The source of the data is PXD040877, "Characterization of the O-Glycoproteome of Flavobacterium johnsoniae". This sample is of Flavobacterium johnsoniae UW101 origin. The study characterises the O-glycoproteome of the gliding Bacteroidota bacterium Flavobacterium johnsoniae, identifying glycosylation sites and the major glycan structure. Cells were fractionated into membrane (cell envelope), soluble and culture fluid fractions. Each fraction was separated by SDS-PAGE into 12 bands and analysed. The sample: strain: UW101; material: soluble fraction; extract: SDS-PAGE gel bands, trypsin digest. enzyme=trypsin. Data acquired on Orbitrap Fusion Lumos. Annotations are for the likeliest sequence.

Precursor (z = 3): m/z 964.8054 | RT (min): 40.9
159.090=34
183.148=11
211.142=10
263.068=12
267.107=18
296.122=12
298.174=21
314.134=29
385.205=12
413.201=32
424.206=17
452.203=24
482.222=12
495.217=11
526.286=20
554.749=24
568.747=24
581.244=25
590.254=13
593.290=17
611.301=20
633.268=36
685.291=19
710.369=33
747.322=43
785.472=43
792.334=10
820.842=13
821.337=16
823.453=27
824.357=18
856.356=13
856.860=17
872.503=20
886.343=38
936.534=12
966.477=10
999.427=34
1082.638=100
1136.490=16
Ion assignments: 785.472 -> y7+, 872.503 -> y8+, 1082.638 -> y10+, 452.203 -> b4+, 581.244 -> b5+, 886.343 -> b7+, 999.427 -> b8+, 1136.490 -> b9+, 568.747 -> b9++, 633.268 -> b10++, 747.322 -> b12++, 820.842 -> b13++, 856.356 -> b14++, 424.206 -> a4+, 183.148 -> internal PL-CO, 211.142 -> internal PL, 263.068 -> internal DM[+15.9949], 267.107 -> internal HE, 296.122 -> internal PSE-H2O, 298.174 -> internal PLS, 314.134 -> internal PSE, 385.205 -> internal LSPS, 413.201 -> internal PSEV, 495.217 -> internal DIHE, 526.286 -> internal PSEVL, 611.301 -> internal PLSPSE, 159.090 -> Imm-W, 821.337 -> b13++ isotope, 856.860 -> b14++ isotope
What it could be:
- GAWHEW[+3.9949]DIHEIDM[+15.9949]AVPLSPSEVLLK, probability 85%
- something unlisted, probability 15%
Chemical formula: C131H198N32O40S; Monoisotopic mass: 2891.4164 Da; Error: -7.6 ppm; Explained intensity: 79%; Cleavages seen: 12 of 24; Protein match: Glucosamine-6-phosphate deaminase (nagB, A5FB65); Location: 588-612; Observed mass: 2891.394 Da